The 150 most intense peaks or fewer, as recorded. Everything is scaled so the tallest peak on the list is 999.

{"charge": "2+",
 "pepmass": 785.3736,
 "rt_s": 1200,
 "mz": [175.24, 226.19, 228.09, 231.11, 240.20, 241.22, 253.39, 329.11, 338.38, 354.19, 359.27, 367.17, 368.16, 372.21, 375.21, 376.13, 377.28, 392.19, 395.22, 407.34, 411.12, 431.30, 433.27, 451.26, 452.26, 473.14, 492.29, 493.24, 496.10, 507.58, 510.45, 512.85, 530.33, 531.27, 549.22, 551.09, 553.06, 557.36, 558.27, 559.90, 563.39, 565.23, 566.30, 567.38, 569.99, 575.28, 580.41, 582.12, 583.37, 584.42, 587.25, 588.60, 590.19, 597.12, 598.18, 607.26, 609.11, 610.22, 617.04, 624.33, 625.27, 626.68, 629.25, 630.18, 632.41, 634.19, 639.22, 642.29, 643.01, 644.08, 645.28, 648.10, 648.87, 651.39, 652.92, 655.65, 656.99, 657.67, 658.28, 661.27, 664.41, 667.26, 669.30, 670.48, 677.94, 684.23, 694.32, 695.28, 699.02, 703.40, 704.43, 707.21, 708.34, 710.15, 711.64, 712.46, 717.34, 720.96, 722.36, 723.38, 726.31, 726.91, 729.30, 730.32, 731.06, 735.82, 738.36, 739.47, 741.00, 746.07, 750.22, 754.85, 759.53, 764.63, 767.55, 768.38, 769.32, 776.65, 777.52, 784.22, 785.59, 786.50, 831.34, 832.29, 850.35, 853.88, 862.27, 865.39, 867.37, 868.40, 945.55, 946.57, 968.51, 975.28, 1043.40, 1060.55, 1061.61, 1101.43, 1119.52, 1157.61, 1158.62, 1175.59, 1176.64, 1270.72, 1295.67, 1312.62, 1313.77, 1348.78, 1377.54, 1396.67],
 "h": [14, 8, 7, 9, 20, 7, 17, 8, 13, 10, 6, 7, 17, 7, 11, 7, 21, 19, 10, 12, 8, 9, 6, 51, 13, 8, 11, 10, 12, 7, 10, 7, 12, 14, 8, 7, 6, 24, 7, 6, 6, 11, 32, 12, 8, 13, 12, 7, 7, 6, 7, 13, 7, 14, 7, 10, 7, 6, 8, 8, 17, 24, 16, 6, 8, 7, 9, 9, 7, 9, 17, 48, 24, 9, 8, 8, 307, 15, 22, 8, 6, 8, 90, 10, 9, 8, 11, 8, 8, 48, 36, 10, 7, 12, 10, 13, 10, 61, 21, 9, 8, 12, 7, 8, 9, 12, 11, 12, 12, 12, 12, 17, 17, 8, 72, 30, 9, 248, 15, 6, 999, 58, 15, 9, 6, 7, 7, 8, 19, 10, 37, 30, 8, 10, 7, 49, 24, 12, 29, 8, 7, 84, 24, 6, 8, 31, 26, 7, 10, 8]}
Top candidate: EKHDDNKHDLYR (0.99)
Formula: C66H100N22O23 | Monoisotopic mass: 1568.7332 Da | Cleavages seen: 9 of 11
Peak assignments:
- y1, 175.24
- b2-H2O, 240.20
- b3-H2O, 377.28
- b3, 395.22
- y3-H2O, 433.27
- y3, 451.26
- y3 M+1, 452.26
- b4-H2O, 492.29
- y4, 566.30
- y4 M+1, 567.38
- b5-H2O, 607.26
- b5, 625.27
- y10-H2O++, 648.10
- y10++, 656.99
- y5, 703.40
- y11++, 720.96
- b6-NH3, 722.36
- b6-NH3 M+1, 723.38
- prec-H2O++, 776.65
- b7, 867.37
- b7 M+1, 868.40
- y7, 945.55
- y8, 1060.55
- y8 M+1, 1061.61
- b9, 1119.52
- y9-H2O, 1157.61
- y9-H2O M+1, 1158.62
- y9, 1175.59
- y9 M+1, 1176.64
- y10, 1312.62
- y10 M+1, 1313.77

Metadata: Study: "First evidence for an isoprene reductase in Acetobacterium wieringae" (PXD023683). An anaerobic enrichment culture dominated by Acetobacterium wieringae (with a minor Comamonas sp.) was grown on H2/bicarbonate with or without isoprene to find proteins involved in isoprene reduction to methylbutene. Label-free comparative metaproteomics of replicate cultures from both conditions was combined with metagenome-assembled genomes. The sample: organism: enrichment culture (Acetobacterium wieringae and Comamonas sp.); material: cells; medium: H2/bicarbonate minimal medium; treatment: isoprene; time: 10 days. Peptides were generated by digestion with trypsin. Mass spectrometer: Orbitrap Fusion Lumos. Fragmentation method: HCD. Fragment masses are of low resolution, good to about 0.5 m/z.